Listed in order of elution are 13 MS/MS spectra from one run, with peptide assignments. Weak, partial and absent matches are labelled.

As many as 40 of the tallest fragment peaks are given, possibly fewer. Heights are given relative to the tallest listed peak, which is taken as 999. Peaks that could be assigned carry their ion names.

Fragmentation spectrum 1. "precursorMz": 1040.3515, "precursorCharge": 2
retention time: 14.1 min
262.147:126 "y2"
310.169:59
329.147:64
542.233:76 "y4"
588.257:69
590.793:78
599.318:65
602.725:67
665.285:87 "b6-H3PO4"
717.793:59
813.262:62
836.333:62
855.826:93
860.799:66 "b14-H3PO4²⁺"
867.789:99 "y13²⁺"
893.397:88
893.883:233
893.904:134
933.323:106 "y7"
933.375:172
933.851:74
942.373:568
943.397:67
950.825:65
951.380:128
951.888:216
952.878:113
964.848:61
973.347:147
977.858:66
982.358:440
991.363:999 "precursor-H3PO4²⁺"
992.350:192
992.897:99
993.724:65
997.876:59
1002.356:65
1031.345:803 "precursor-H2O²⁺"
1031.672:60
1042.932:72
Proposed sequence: ETDS(+79.97)IHSC(+57.02)HS(+79.97)SHS(+79.97)LSR (10%) or ETDS(+79.97)IHSC(+57.02)HSS(+79.97)HS(+79.97)LSR (10%) or ETDSIHS(+79.97)C(+57.02)HS(+79.97)SHS(+79.97)LSR (5%) or ETDSIHS(+79.97)C(+57.02)HSS(+79.97)HS(+79.97)LSR (5%) or something unlisted (70%)
The fragments leave the site open.

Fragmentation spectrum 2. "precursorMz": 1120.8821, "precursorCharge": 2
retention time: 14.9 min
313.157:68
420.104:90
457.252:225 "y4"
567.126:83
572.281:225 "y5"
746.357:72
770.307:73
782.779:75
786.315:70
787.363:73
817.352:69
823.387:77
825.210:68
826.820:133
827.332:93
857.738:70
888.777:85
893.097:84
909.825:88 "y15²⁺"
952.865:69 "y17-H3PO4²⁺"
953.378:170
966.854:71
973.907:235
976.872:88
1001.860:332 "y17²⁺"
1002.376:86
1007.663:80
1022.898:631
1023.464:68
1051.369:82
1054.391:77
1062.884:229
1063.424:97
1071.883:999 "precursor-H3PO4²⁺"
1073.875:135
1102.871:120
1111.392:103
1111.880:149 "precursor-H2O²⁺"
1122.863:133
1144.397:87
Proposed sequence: AS(+79.97)PSS(+79.97)PGRQDS(+79.97)DEDDGPQR (40%) or AS(+79.97)PS(+79.97)SPGRQDS(+79.97)DEDDGPQR (10%) or something unlisted (50%)
The fragments leave the site open.

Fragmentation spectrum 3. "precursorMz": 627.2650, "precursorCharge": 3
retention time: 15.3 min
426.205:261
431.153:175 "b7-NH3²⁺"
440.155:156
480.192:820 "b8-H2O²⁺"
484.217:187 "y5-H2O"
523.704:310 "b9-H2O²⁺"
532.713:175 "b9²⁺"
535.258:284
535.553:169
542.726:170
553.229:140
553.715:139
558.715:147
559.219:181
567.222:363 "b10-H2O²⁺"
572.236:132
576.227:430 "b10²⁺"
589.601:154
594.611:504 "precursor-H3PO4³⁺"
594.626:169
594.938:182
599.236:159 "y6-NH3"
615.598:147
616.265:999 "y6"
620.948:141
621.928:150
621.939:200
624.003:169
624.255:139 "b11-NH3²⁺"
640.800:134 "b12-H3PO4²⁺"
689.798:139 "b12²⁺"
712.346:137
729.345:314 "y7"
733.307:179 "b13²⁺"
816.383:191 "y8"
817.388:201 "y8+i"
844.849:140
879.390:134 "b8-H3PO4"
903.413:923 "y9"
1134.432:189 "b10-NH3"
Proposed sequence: RQHSSDS(+79.97)VSSINSATSH (30%) or RQHSS(+79.97)DSVSSINSATSH (30%) or RQHS(+79.97)SDSVSSINSATSH (30%)
The fragments leave the site open.

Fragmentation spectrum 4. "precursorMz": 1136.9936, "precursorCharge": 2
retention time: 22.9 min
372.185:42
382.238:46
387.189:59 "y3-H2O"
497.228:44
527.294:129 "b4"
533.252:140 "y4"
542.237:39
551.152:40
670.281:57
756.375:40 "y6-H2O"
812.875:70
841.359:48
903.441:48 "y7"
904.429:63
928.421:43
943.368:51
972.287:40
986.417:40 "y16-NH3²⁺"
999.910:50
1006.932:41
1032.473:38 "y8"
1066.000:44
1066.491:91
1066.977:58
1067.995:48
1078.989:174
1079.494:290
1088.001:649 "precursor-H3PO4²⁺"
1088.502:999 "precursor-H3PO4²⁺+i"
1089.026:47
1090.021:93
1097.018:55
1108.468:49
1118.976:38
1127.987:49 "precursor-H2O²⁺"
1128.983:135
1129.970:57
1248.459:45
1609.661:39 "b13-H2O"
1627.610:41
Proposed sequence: RQEIESETTS(+79.97)EEQIQEEK (20%) or RQEIES(+79.97)ETTSEEQIQEEK (15%) or RQEIESET(+79.97)TSEEQIQEEK (15%) or RQEIESETT(+79.97)SEEQIQEEK (10%) or something unlisted (40%)
The fragments leave the site open.

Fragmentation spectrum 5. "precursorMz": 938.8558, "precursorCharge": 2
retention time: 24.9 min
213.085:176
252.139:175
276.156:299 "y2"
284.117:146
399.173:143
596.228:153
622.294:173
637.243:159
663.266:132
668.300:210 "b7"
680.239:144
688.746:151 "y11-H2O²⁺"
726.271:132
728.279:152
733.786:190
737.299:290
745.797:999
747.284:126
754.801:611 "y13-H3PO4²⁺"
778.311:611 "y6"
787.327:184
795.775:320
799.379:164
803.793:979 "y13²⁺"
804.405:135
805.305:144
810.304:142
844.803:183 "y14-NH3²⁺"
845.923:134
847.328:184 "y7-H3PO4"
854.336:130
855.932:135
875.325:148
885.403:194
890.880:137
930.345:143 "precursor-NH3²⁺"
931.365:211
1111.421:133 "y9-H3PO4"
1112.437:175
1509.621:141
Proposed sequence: GNVPDANYTS(+79.97)DEEEEK (70%) or something unlisted (30%)

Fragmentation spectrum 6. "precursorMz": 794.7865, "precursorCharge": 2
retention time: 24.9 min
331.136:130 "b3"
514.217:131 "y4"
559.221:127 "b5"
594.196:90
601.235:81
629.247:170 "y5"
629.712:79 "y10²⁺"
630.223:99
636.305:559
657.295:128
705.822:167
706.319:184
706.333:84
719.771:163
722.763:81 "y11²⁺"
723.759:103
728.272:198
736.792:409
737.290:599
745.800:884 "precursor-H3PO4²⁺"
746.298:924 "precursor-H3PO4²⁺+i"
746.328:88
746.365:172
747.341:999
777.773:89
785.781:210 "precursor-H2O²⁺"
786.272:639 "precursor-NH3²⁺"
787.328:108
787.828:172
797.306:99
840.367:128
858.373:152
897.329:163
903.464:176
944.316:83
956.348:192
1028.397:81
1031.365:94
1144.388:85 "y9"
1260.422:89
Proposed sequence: SGWNNSS(+79.97)FDDDHK (50%) or SGWNNS(+79.97)SFDDDHK (30%) or something unlisted (20%)
The fragments leave the site open.

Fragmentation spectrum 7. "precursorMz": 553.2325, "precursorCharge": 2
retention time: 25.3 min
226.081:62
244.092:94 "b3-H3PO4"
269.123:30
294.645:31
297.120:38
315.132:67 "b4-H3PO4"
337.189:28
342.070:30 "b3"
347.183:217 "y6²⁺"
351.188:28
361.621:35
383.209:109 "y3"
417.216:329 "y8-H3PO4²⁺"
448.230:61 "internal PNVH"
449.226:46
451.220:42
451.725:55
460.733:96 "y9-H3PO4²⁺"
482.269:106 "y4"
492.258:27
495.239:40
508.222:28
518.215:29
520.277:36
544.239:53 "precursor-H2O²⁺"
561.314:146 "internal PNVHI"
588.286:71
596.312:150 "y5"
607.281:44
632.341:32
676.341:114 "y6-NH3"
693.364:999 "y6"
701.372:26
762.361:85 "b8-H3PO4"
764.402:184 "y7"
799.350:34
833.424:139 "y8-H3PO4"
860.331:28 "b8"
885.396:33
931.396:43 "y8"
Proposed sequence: SSS(+79.97)APNVHIN (98%)

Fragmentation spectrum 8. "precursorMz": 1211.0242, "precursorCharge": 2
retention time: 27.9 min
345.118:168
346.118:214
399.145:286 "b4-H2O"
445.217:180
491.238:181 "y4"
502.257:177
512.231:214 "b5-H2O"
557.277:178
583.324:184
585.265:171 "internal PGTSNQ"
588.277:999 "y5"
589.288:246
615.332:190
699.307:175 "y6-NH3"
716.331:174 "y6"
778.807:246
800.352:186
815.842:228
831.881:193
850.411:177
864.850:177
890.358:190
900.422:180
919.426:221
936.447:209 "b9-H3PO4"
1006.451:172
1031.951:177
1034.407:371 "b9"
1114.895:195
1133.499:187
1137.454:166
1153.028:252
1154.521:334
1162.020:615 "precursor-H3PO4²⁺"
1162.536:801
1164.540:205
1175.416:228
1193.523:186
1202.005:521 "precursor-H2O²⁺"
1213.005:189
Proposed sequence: EEASLLSHS(+79.97)PGTSNQSQPC(+57.02)SPK (40%) or EEASLLS(+79.97)HSPGTSNQSQPC(+57.02)SPK (15%) or something unlisted (45%)
The fragments leave the site open.

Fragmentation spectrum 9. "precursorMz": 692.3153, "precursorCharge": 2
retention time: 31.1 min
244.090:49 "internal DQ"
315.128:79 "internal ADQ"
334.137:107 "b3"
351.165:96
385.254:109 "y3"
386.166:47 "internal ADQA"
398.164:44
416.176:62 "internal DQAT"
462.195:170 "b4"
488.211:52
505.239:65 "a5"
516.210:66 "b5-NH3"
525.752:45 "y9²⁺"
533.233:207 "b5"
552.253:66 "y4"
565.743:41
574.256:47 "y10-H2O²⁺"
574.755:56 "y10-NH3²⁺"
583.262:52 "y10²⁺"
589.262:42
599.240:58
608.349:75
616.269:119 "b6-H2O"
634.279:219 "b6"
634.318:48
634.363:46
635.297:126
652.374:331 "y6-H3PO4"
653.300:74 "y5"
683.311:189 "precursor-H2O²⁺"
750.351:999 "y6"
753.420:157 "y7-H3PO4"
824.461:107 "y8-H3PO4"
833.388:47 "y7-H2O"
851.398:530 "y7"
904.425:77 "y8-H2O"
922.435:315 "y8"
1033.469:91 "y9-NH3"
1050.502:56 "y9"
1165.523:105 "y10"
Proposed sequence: FADQATPTS(+79.97)PIR (98%)

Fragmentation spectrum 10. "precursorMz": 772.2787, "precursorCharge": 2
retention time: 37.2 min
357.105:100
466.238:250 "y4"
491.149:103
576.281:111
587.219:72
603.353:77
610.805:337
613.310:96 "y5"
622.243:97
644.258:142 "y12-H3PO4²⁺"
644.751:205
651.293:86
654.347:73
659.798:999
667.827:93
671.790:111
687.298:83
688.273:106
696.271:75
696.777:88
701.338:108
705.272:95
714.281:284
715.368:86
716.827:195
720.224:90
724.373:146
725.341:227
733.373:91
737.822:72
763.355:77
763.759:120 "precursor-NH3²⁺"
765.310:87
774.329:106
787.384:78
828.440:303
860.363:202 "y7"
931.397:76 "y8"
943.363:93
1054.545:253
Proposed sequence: ASS(+79.97)GDDAC(+57.02)SFSGFR (60%) or AS(+79.97)SGDDAC(+57.02)SFSGFR (15%) or something unlisted (25%)
The fragments leave the site open.

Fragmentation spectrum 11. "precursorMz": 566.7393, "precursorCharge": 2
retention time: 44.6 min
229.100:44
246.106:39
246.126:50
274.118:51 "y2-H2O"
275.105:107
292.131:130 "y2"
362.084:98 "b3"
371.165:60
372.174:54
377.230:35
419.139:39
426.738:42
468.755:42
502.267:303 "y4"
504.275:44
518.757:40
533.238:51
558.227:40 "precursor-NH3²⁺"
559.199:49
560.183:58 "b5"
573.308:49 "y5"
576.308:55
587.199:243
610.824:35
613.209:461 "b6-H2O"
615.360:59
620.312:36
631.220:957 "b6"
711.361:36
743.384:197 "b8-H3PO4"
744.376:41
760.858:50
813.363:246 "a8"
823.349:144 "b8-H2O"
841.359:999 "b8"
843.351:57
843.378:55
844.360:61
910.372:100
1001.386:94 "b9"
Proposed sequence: HGS(+79.97)PTAPIC(+57.02)L (99%)

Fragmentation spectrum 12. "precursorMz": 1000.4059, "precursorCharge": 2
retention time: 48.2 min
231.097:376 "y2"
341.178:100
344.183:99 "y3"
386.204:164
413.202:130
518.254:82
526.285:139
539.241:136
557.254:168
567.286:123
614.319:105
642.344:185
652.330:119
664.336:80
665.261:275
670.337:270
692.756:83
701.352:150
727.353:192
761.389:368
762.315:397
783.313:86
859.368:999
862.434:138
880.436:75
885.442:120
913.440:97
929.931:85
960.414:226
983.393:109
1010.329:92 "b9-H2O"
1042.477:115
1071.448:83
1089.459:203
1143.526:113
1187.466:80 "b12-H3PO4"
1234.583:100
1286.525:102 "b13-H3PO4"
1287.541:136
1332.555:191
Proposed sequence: EEGSLS(+79.97)DTEADAVSGQLPD (30%) or EEGS(+79.97)LSDTEADAVSGQLPD (20%) or EEGSLSDTEADAVS(+79.97)GQLPD (5%) or something unlisted (45%)
The fragments leave the site open.

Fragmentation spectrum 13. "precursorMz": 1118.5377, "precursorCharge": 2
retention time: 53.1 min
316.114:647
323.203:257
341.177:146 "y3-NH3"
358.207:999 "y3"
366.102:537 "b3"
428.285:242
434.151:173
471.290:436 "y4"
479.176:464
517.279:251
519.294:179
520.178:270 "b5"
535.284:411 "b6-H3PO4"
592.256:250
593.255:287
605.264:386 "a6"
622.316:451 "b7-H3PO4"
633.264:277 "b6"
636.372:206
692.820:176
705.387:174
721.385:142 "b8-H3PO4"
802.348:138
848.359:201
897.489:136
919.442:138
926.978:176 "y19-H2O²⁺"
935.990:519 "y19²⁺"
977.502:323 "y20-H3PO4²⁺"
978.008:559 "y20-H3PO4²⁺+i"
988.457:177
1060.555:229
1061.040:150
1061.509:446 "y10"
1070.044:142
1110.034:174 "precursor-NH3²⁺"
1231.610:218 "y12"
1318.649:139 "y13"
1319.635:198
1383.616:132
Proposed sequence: PST(+79.97)PGLSVVSGISATSEDIPNK (85%) or PS(+79.97)TPGLSVVSGISATSEDIPNK (10%)
The fragments leave the site open.

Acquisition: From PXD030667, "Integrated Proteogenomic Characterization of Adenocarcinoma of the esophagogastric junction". Sample source (organism): Homo sapiens. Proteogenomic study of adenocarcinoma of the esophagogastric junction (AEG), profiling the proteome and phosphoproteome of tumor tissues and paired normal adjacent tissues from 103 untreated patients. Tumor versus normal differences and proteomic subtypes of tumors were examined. The protease used was trypsin. Tandem mass spectra were obtained on autoflex.